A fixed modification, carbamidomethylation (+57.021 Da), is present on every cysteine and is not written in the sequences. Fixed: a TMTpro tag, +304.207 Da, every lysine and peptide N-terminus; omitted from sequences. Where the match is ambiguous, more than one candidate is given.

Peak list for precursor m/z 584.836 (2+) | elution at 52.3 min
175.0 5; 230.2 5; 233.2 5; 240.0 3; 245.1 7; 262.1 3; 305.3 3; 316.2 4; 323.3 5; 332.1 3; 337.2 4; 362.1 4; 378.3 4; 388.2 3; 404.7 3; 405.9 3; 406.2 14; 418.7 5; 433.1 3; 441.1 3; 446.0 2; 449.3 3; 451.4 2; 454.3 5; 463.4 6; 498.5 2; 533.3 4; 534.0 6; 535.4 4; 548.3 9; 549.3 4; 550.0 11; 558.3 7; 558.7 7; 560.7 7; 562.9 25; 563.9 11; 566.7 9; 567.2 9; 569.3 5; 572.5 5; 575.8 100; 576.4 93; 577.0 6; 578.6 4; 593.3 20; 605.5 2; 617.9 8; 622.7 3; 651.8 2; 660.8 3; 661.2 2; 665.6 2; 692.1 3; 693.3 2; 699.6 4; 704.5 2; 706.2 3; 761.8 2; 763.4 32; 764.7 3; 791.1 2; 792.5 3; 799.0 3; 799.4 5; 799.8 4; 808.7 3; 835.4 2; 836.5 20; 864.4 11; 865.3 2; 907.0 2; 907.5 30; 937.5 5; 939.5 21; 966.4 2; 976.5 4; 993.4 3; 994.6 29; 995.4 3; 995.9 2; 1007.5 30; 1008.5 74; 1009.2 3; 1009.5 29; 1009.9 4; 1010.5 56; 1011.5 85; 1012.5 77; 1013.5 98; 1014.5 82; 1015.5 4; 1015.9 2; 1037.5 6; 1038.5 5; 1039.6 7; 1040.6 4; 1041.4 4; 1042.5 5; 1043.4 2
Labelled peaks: y2 = 262.1, y3-NH3 = 316.2, a1 = 378.3, b1 = 406.2, b2 = 463.4, a3 = 548.3, b3-H2O = 558.3, precursor-H2O++ = 575.8, y5 = 593.3, y7 = 763.4, b5 = 836.5, b6 = 907.5, b7-H2O = 976.5, b7 = 994.6, b7 iso1 = 995.4
Sequence: TGLPYASR
Estimated probability: 0.99
Lower-ranked matches: none
Elemental formula: C46[13C]7H86N12[15N]2O15; Calculated mass: 1167.6573 Da; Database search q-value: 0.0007; Protein: N-acetyl-L,L-diaminopimelate deacetylase (KY5_6080, A0A291QHR9); Protein positions: 92-99; Organism: Streptomyces formicae; Measured neutral mass: 1167.657 Da; Residues whose order the peaks leave open: P4-Y5

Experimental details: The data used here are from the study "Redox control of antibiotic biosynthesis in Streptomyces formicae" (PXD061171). Sample species: Streptomyces formicae. Biomass from SFM agar (5 days, cellophane) lysed in SDS, chloroform/methanol precipitation, trypsin digestion in SDC, TMT16plex labelling, pooled, high-pH reversed-phase fractionation, LC-MS/MS on Orbitrap Eclipse. Sample details: material: whole-cell biomass; medium: SFM agar; time: 5 days growth. The protein sample was treated with trypsin for digestion. Acquisition: CID on Orbitrap Eclipse. Low-resolution MS/MS; allow 0.5 m/z on fragment masses.